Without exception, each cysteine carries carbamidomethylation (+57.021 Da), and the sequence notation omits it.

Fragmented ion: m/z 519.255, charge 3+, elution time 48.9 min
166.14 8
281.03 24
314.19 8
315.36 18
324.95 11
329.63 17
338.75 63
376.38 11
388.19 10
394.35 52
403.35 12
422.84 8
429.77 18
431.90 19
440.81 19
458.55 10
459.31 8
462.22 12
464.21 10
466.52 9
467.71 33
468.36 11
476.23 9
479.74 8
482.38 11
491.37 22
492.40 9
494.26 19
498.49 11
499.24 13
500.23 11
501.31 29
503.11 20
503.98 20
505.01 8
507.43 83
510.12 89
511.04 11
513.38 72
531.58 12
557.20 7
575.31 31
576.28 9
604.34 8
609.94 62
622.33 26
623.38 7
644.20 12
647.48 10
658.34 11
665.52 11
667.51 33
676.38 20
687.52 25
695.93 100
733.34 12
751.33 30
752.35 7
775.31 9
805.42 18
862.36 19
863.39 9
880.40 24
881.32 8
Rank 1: HLPNLTEEQRN(+0.98)GF
Assignment confidence: 98%
Runners-up: none close
Mods: deamidation on N11
Molecular formula: C67H102N20O23
Calculated mass: 1554.7427 Da
Intensity explained: 54%
Backbone bonds with an ion: 9 of 12
Protein's organism: Staphylococcus aureus
Residues the ladder does not order: H1-N4
Ions assigned: y1+ 166.14 | b6++ 338.75 | y6++ 376.38 | b7-H2O++ 394.35 | b7++ 403.35 | y7++ 440.81 | b4+ 462.22 | b8++ 467.71 | y4-H2O+ 476.23 | y8++ 491.37 | y4+ 494.26 | p-H2O+++ 513.38 | b5-H2O+ 557.20 | b5+ 575.31 | b5+ isotope 576.28 | y5-H2O+ 604.34 | b10++ 609.94 | y5+ 622.33 | y5+ isotope 623.38 | b6-H2O+ or b11-H2O++ 658.34 | b11++ 667.51 | b6+ 676.38 | b12++ 695.93 | y6+ 751.33 | y6+ isotope 752.35 | b7+ 805.42 | y7+ 880.40 | y7+ isotope 881.32

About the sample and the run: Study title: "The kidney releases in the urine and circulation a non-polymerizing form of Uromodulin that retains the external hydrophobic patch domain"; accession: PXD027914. The material is from Homo sapiens. Sample conditions: method: Orbitrap Fusion Lumos, chymotrypsin digest, CID. Proteins were subjected to digestion with chymotrypsin. Dissociation method: CID. Fragments were measured at unit resolution, so match them within 0.5 m/z.